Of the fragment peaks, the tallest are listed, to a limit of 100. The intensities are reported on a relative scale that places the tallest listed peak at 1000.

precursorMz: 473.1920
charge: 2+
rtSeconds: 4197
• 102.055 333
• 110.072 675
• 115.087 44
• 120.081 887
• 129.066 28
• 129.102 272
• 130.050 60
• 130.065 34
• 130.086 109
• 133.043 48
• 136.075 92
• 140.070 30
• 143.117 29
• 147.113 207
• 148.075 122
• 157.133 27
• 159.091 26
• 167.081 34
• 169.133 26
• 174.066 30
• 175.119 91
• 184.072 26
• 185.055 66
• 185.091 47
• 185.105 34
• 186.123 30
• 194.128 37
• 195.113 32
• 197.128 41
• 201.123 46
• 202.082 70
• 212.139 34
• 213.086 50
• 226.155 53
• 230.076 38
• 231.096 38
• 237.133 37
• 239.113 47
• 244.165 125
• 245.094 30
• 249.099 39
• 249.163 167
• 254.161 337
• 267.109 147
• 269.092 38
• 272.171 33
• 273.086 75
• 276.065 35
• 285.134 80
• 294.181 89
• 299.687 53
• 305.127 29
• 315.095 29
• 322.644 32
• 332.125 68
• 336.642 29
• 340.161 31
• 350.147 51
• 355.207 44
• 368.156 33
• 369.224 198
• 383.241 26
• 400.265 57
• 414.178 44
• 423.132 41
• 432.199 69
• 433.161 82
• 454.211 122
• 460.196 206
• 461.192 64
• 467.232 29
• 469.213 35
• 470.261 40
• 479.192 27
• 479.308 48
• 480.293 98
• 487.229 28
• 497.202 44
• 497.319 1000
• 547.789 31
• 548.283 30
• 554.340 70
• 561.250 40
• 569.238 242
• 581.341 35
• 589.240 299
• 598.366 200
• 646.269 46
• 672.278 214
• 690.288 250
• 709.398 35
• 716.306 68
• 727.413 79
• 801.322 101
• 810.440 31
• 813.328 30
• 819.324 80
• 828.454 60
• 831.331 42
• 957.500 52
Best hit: NS(fo)FDC(cam)FK - 65% or (fo)-NSFDC(cam)FK - 5%
Observed mass: 944.369 Da
Marked peaks (first sequence): 120.08: F immonium, 129.10: y1-H2O, 130.09: y1-NH3, 133.04: C(cam) immonium, 147.11: y1, 202.08: a2, 230.08: b2, 294.18: y2, 350.15: y5-NH3^2, 454.21: y3, 569.24: y4, 716.31: y5, 813.33: y6-H2O, 831.33: y6

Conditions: This sample is of Mus musculus origin. Experimental condition: genotype: wild type; material: heart; extract: integral membrane fraction (carbonate-extracted); time: adult. Digestion protease: trypsin.